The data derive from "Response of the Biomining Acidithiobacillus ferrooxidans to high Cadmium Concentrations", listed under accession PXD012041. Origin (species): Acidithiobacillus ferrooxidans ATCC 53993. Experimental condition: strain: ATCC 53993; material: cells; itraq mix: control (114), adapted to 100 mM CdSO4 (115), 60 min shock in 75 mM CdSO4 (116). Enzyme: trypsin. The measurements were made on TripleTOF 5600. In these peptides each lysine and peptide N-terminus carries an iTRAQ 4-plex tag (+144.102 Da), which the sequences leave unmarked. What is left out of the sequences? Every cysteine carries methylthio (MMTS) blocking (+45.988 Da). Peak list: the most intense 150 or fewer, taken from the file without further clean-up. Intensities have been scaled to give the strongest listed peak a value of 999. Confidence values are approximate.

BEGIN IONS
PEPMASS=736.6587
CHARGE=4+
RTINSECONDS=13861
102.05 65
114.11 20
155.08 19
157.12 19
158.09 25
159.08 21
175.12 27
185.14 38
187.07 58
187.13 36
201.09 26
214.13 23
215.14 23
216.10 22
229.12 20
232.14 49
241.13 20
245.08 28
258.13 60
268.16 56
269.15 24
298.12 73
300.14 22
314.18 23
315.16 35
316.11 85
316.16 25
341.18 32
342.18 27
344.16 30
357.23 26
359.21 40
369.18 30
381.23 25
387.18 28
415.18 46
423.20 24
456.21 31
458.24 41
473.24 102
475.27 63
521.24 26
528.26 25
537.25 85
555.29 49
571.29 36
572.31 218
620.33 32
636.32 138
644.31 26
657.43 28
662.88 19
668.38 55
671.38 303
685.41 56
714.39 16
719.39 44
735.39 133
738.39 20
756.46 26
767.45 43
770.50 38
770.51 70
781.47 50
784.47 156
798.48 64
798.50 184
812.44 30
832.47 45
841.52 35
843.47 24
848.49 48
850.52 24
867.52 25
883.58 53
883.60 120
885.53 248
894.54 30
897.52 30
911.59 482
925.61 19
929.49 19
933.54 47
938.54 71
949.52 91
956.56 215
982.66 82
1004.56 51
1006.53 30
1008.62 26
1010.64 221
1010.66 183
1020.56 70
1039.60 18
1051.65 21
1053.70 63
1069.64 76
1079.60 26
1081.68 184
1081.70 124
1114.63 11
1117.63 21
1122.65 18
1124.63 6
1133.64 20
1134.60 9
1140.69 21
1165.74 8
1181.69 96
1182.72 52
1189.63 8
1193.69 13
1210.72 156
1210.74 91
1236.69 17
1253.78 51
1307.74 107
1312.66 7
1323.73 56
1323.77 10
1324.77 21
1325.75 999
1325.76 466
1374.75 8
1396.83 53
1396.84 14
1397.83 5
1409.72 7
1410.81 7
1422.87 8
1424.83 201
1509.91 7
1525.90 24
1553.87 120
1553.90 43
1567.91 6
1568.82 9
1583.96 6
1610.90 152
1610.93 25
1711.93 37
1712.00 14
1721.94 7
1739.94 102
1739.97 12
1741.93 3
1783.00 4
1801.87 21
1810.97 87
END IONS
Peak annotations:
y1 +R 175.12
y3 +TM(ox) 423.20
y4 +N 537.25
y5 +V 636.32
y8 +TLV 949.52
y9 +A 1020.56
y10 +L 1133.64
b1 +S 232.14
b3 +SR 475.27
b5 +PL 685.41
b6 +L 798.50
b7 +I 911.59
b8 +V 1010.64
b9 +A 1081.68
b10 +E 1210.72
b11 +D 1325.76
b12 +V 1424.83
b13 +E 1553.87
b14 +G 1610.90
b15 +E 1739.94
b16 +A 1810.97
y1-NH3 158.09
y3-CH4SO 359.21
y4-CH4SO 473.24
y6-CH4SO 671.38
y7-CH4SO 784.47
y9-CH4SO 956.56
y10-CH4SO 1069.64
b3-NH3 458.24
b4-NH3 555.29
b5-NH3 668.38
b6-NH3 781.47
b7-NH3 894.54
b10-NH3 1193.69
b11-H2O 1307.74
b15-H2O 1721.94
a6 770.50
a9 1053.70
a12 1396.83
a15 1711.93
internal AED 316.11
reporter ion 114.11
a12 iso1 1397.83
Proposed sequence: SSRPLLIVAEDVEGEALATLVVNTM(ox)R (prob. 0.99)
Chemical formula: C124[13C]3H219N34[15N]O42S; Intensity explained: 48%; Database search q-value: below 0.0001; Protein's organism: Acidithiobacillus ferrooxidans; Measured neutral mass: 2942.606 Da